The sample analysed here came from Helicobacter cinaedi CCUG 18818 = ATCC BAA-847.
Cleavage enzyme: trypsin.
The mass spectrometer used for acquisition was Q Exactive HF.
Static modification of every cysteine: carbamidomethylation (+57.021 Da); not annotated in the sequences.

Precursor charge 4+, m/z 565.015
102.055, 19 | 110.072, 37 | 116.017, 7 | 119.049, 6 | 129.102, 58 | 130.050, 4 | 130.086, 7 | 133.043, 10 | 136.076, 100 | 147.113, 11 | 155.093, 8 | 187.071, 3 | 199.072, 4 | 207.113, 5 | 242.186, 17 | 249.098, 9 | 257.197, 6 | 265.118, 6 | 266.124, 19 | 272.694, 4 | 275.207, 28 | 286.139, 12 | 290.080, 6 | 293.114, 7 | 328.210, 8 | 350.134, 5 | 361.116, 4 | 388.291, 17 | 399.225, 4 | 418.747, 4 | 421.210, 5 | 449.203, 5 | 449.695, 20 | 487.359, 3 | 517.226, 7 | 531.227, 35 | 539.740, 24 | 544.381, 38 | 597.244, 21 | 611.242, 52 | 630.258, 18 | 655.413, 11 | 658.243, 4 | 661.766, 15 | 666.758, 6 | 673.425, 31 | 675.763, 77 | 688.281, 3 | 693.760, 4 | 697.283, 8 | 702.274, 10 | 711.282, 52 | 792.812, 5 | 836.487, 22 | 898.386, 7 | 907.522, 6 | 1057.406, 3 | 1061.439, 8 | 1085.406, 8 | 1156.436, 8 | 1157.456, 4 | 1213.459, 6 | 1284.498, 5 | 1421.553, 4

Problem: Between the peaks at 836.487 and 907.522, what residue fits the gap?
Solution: Between the peaks lies a gap of 71.035, matching alanine (A), for which the residue mass is 71.037.

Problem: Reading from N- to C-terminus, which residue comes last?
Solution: Residue: lysine (K).

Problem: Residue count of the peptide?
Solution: 18 residues in total.

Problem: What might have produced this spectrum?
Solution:
1) HQTDRMEYCEAYEGVIKK [almost certain]

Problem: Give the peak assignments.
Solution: y1 = 147.113 | y2 = 275.207 | y3 = 388.291 | y4 = 487.359 | y5 = 544.381 | y5^2 = 272.694 | y6 = 673.425 | y7 = 836.487 | y7^2 = 418.747 | y8 = 907.522 | b2 = 266.124 | b7 = 898.386 | b7^2 = 449.695 | b8 = 1061.439 | b8^2 = 531.227 | b9^2 = 611.242 | b10^2 = 675.763 | b11 = 1421.553 | b11^2 = 711.282 | b12^2 = 792.812 | y1-H2O = 129.102 | y1-NH3 = 130.086 | y2-H2O = 257.197 | y6-H2O = 655.413 | y6-H2O^2 = 328.210 | b2-NH3 = 249.098 | b10-H2O^2 = 666.758 | b11-H2O^2 = 702.274 | int(EG) = 187.071 | int(IK) = 242.186 | int(EY-CO) = 265.118 | int(EGV) = 286.139 | int(CE) = 290.080 | int(EY) = 293.114 | int(YEG) = 350.134 | int(CEA) = 361.116 | int(EGVI) = 399.225 | int(YEGV) = 449.203 | immonium E = 102.055 | immonium H = 110.072 | immonium C(cam) = 133.043 | immonium Y = 136.076

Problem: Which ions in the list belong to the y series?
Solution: y1, y2, y3, y4, y5, y6, y7 and y8.

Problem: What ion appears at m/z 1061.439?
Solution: The peak at m/z 1061.439 comes from b8, that is, the first 8 residues (HQTDRMEY), charge 1+.

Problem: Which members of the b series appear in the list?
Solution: b2, b7, b8, b9, b10, b11 and b12.